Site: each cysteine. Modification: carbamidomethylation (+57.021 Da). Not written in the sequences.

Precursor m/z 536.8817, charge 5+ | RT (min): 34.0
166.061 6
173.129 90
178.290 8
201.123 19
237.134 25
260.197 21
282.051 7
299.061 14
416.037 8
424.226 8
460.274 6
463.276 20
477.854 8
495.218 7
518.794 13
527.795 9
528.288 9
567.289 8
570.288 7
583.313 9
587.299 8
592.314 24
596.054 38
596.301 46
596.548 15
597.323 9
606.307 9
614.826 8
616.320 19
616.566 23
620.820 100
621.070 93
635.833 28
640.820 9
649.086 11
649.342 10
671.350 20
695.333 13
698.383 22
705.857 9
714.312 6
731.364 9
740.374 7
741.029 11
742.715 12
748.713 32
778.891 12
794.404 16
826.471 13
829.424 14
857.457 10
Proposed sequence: SIVHEEVTKTSQASEEVKTHAEIK - 99%
Elemental formula: C114H190N32O42
Calculated mass: 2679.3715 Da
Share of listed intensity explained: 49%
From protein: Titin (Ttn, A2ASS6)
Location: 34808-34831
Organism: Mus musculus
Measured neutral mass: 2679.372 Da
Matched peaks: {"173.129": "a2", "748.713": "y20^3", "635.833": "y11^2", "237.134": "internal-VH", "592.314": "y10^2", "698.383": "y6", "260.197": "y2", "463.276": "y8^2", "671.350": "y12^2", "201.123": "b2", "794.404": "b7", "829.424": "y15^2", "695.333": "b6", "826.471": "y7", "518.794": "y9-18^2", "778.891": "y14^2", "741.029": "b20^3", "527.795": "y9^2", "606.307": "b11^2", "705.857": "b13^2", "583.313": "y10-18^2", "597.323": "b11-18^2", "424.226": "y11^3", "740.374": "b14-18^2", "495.218": "internal-VHEE", "460.274": "y4"}

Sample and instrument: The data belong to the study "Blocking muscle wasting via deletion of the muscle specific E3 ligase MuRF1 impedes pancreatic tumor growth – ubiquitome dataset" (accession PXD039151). The sample was sourced from Mus musculus. Recorded for this sample: material: tibialis anterior muscle (pooled); extract: diGly (K-ε-GG) ubiquitin remnant peptide enrichment. Proteins were subjected to digestion with trypsin. Instrument: Orbitrap Fusion Lumos (fragmentation by HCD).